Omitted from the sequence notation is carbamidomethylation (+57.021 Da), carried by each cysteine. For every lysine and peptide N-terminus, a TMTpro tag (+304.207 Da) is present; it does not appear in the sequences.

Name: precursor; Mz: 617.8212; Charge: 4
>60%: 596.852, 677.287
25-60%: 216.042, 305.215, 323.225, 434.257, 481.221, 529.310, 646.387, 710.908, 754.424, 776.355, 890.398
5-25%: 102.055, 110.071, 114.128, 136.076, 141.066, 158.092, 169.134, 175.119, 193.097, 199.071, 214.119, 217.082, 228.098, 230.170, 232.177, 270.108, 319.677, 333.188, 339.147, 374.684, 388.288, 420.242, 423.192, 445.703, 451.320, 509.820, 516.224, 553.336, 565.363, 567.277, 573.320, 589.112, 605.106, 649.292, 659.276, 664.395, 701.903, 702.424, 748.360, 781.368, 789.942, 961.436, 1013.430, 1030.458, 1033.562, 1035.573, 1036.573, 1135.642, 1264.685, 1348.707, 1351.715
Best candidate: EY(ph)VNASEVSSGKPVSAR (almost certain)
Molecular formula: C91[13C]14H173N24[15N]4O37P
Bonds covered: 13 of 16
Organism: Homo sapiens
Peaks accounted for:
102.055 imm. E
136.076 imm. Y
158.092 y1-NH3
175.119 y1
199.071 int SE-H2O
214.119 int VN
216.042 imm. Y(ph)
217.082 int SE
305.215 cleaved tag
333.188 y3
434.257 b1
509.820 y7^2+
529.310 y5
553.336 y8^2+
596.852 y9^2+
646.387 y10^2+
649.292 a2
659.276 b2-H2O
664.395 int SSGK
677.287 b2
701.903 y11-H2O^2+
710.908 y11^2+
748.360 a3
754.424 y12^2+
776.355 b3
789.942 y13^2+
890.398 b4
961.436 b5
1030.458 b6-H2O

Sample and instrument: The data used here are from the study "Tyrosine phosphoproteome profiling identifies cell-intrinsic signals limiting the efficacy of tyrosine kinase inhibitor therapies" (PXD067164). This one is from Homo sapiens. Sample details: material: cultured cancer cells; medium: RPMI-1640 with 10% FBS; extract: phosphotyrosine peptide immunoprecipitation then Fe-NTA enrichment. Protein cleavage by trypsin. Fragmentation was carried out by HCD, with Orbitrap Exploris 480 as the instrument.